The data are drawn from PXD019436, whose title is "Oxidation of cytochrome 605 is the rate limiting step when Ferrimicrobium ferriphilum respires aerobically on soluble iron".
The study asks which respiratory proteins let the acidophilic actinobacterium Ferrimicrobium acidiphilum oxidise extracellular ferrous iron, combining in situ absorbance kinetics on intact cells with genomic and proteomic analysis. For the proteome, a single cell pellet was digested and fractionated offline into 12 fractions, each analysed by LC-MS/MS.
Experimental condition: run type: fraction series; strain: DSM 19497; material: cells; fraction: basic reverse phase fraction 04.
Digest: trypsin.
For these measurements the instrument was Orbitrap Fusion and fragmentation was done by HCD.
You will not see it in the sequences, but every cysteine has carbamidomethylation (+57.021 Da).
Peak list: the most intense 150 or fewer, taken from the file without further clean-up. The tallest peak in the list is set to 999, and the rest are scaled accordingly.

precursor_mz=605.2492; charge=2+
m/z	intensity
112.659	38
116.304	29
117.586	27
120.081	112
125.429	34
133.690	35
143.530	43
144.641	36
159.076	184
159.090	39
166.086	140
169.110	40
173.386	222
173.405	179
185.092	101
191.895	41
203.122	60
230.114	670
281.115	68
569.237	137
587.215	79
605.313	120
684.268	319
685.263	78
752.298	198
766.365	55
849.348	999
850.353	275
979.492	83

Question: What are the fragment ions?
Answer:
y1 166.086
y2 281.115
y7 752.298
y8 849.348
b2 159.076
b3 230.114
int. PPGGME 569.237
int. PGGMED 587.215
imm F 120.081
y8 iso1 850.353

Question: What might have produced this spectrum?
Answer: SAAMPPGGMEDF
Conf.: very strong, 99%